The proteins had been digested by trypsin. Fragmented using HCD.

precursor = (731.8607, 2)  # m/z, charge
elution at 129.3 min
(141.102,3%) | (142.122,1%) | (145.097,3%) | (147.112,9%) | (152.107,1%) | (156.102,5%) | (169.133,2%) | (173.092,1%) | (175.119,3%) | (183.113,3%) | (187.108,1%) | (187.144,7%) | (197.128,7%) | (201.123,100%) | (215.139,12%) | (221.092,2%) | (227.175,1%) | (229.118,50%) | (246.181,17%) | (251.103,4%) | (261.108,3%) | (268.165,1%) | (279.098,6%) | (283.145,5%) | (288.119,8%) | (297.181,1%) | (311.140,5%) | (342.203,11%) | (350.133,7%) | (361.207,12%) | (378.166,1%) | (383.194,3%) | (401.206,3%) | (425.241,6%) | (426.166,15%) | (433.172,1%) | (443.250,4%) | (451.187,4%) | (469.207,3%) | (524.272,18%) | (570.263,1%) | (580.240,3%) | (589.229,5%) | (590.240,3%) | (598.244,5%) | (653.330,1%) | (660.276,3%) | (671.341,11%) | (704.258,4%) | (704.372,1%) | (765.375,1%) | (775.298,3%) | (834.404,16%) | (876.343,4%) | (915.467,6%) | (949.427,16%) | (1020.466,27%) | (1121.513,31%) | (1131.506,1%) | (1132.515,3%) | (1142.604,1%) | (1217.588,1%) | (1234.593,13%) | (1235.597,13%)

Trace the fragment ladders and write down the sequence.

Given a precursor m/z of 731.8607 and a charge of 2+, the neutral mass equals 1461.707 Da.

y series from the C-terminal end, starting value H2O + H+ (19.018):
y1 147.112: +128.094 = K
y2 246.181: +99.069 = V
y3 361.207: +115.026 = D
y4 524.272: +163.065 = Y
y5 671.341: +147.069 = F
y6 834.404: +163.063 = Y
y7 949.427: +115.023 = D
y8 1020.466: +71.039 = A
y9 1121.513: +101.047 = T
y10 1234.593: +113.080 = L/I
The gap from the last y ion to the whole peptide (MH+) is 228.12, which corresponds to a gap consistent with D + L/I, or E + V

b-ion ladder, read starting at the N-terminus, from a single proton (1.007):
b2 229.118: +228.111 = a gap consistent with D + L/I, or E + V, or M + P
b3 342.203: +113.085 = L/I
b4 443.250: +101.047 = T

These singly charged ions give only part of the sequence: (228.111 Da)LTADYFYDVK. L stands for leucine or isoleucine, which have the same mass.

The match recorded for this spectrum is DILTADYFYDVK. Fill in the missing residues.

228.111 = DI (calculated 228.111)
Peptide mass: 1461.703 Da (calculated).

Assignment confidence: 0.99
Fragment assignments: 147.112: y1, 246.181: y2, 361.207: y3, 524.272: y4, 671.341: y5, 834.404: y6, 949.427: y7, 1020.466: y8, 1121.513: y9, 1234.593: y10, 229.118: b2, 342.203: b3, 443.250: b4, 653.330: y5-H2O, 425.241: b4-H2O, 201.123: a2, 145.097: internal-TA-CO, 173.092: internal-TA, 187.144: internal-LT-CO, 197.128: internal-LT-H2O, 215.139: internal-LT, 227.175: internal-IL, 251.103: internal-DY-CO, 279.098: internal-DY, 283.145: internal-YF-CO, 288.119: internal-TAD, 311.140: internal-YF, 350.133: internal-ADY, 378.166: internal-YDV, 401.206: internal-LTAD, 426.166: internal-DYF, 589.229: internal-DYFY, 1235.597: y10 iso1